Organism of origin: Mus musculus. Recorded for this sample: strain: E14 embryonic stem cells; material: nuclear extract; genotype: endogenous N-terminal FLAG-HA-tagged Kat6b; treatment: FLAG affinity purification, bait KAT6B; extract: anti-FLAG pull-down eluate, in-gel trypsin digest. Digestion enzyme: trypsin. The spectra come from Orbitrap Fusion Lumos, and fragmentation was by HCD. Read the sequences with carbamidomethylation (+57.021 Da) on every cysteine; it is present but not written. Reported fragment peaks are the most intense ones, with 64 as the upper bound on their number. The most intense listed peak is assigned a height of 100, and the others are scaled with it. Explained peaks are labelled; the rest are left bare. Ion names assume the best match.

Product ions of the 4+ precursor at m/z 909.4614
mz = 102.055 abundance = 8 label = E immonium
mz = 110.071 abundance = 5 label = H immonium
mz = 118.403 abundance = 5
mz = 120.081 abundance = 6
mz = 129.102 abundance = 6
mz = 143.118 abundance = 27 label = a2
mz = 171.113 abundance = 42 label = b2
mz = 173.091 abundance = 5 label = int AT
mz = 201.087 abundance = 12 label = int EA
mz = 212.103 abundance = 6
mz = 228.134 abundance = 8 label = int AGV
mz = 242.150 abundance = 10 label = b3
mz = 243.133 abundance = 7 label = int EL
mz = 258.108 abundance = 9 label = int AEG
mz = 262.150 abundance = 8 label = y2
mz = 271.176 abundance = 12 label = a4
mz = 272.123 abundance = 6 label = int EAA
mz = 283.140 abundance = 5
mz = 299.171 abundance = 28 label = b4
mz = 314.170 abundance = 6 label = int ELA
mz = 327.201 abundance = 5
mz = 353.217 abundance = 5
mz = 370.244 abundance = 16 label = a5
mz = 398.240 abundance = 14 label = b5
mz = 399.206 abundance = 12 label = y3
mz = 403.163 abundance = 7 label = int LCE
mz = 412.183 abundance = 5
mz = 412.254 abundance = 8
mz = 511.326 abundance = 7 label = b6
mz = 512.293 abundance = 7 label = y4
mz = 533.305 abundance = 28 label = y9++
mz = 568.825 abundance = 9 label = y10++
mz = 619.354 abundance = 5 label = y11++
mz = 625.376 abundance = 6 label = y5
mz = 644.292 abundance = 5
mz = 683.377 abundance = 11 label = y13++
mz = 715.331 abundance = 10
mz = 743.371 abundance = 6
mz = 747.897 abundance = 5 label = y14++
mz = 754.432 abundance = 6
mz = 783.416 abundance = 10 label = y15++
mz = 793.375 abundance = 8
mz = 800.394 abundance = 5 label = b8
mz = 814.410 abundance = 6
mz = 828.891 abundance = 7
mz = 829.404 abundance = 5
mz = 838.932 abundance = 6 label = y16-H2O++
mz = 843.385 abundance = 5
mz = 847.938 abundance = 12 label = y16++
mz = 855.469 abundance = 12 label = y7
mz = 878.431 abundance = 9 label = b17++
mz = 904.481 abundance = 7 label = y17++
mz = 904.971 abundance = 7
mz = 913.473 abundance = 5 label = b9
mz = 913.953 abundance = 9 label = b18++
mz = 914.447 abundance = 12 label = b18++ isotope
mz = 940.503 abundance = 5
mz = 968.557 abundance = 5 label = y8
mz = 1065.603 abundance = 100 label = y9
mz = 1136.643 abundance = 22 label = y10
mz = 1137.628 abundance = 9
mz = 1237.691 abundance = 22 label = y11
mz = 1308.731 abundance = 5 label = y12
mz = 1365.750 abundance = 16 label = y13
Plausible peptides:
- VAAGVLCELAQDKEAAEAIEAEGATAPLTELLHSR with an M+1 precursor (confidence 65%)
- VAAGVLCELAQ[+0.9840]DKEAAEAIEAEGATAPLTELLHSR (confidence 20%)
- something else (confidence 15%)
A deamidated peptide is hard to tell from a heavier isotope of the unmodified one.
From protein: Catenin beta-1 (Ctnnb1, Q02248); Location: 613-647; Species: Mus musculus; Neutral mass: 3633.816 Da (M+1 peak)